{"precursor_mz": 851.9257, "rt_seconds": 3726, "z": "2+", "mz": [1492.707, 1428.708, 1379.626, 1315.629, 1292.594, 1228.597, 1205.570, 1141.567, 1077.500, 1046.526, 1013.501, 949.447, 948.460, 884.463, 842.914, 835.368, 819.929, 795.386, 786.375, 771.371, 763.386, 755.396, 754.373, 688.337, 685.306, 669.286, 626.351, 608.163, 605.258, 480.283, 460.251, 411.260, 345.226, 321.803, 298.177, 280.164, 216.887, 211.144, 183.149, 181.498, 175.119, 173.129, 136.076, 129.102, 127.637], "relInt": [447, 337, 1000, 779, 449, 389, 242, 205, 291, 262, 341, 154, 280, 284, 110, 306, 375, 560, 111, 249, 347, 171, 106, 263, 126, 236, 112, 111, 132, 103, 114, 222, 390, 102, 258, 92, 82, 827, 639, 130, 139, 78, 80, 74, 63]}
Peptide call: LPISSQELM(ox)NNDLGR - 0.99
From protein: IWS1 transcription factor, putative (TGME49_227560, S8G6A2); Organism: Toxoplasma gondii; Residues the ladder does not order: L13-G14
Ions assigned: 175.12 is y1; 183.15 is a2; 211.14 is b2; 280.16 is internal PIS-H2O; 298.18 is internal PIS; 345.23 is y3; 411.26 is b4; 460.25 is y4; 480.28 is b5-H2O; 626.35 is b6; 688.34 is y6; 755.40 is b7; 763.39 is y14-CH4SO++; 771.37 is y7-CH4SO; 786.38 is y14-H2O++; 795.39 is y14++; 819.93 is parent-CH4SO++; 835.37 is y7; 842.91 is parent-H2O++; 884.46 is y8-CH4SO; 948.46 is y8; 1013.50 is y9-CH4SO; 1077.50 is y9; 1141.57 is y10-CH4SO; 1205.57 is y10; 1228.60 is y11-CH4SO; 1292.59 is y11; 1315.63 is y12-CH4SO; 1379.63 is y12; 1428.71 is y13-CH4SO; 1492.71 is y13

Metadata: The biological source of the sample is Toxoplasma gondii ME49. Sample conditions: strain: ME49; extract: in-gel tryptic digest. Digestion enzyme: trypsin. These spectra were measured on Orbitrap Eclipse.